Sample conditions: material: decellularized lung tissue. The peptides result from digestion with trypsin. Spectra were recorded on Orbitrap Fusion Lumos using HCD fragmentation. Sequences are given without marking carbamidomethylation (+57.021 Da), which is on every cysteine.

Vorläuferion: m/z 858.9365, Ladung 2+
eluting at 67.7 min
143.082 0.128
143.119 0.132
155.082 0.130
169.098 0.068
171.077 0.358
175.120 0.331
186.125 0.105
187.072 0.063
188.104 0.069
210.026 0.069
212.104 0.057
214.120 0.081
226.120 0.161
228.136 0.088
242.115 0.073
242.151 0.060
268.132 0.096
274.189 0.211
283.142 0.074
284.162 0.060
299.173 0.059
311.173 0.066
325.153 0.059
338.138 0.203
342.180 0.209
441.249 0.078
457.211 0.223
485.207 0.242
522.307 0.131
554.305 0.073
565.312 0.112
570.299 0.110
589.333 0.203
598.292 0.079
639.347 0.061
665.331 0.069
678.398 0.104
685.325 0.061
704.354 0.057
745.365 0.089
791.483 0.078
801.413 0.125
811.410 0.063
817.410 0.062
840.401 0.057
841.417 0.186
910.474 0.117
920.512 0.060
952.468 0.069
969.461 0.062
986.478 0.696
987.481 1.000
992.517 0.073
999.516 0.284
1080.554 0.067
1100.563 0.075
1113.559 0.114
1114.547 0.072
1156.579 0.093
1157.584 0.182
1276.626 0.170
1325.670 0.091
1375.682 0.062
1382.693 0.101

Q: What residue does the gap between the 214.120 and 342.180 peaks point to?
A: Spacing 128.060 -> glutamine (Q), residue mass 128.059.

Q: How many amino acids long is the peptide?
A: Peptide length = 15 residues.

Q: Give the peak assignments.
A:
175.120 → y1
999.516 → y9
274.189 → y2
342.180 → b3
589.333 → y5
1276.626 → y11
801.413 → y7
1113.559 → y10
186.125 → a2
214.120 → b2
441.249 → b4
1375.682 → y12
325.153 → b3-NH3
704.354 → y6

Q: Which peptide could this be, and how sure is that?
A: NVQVYNPTPN(deam)SLDVR
P(correct): 0.99

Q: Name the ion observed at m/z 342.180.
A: m/z 342.180 is identified as b3, representing the first 3 residues (NVQ), charge 1+.